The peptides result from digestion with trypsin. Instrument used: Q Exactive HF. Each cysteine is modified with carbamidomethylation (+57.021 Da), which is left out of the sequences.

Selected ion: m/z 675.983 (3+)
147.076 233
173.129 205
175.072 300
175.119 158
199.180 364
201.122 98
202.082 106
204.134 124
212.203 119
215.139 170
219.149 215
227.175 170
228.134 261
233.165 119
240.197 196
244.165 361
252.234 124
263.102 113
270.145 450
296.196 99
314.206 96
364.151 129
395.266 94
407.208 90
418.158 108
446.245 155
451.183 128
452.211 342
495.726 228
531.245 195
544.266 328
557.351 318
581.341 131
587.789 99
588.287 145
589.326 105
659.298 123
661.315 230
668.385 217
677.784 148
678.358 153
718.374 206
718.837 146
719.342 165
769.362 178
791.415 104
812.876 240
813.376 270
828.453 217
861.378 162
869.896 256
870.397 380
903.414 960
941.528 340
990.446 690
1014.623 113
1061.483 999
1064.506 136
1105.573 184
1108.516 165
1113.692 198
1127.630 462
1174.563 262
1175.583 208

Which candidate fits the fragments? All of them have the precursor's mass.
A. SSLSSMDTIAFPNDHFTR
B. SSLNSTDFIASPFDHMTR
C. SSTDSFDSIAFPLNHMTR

Result: B, SSLNSTDFIASPFDHMTR.

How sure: firm, 99%
Interpreted peaks: 1061.483 -> y9 | 903.414 -> y7 | 990.446 -> y8 | 270.145 -> b3-H2O | 870.397 -> y15++ isotope | 452.211 -> y7++ | 544.266 -> y4 | 175.072 -> b2 | 813.376 -> y14++ isotope | 1174.563 -> y10 | 228.134 -> int LN | 869.896 -> y15++ | 812.876 -> y14++ | 147.076 -> a2 | 495.726 -> y8++ | 173.129 -> int SL-CO | 531.245 -> y9++ | 769.362 -> y13++ | 719.342 -> y12++ isotope | 861.378 -> y15-NH3++ | 175.119 -> y1 | 718.837 -> y12++ | 364.151 -> int TDF | 451.183 -> int STDF | 659.298 -> y5 | 263.102 -> int DF | 418.158 -> int NSTD | 202.082 -> int NS | 587.789 -> y10++ | 201.122 -> int SL | 407.208 -> y3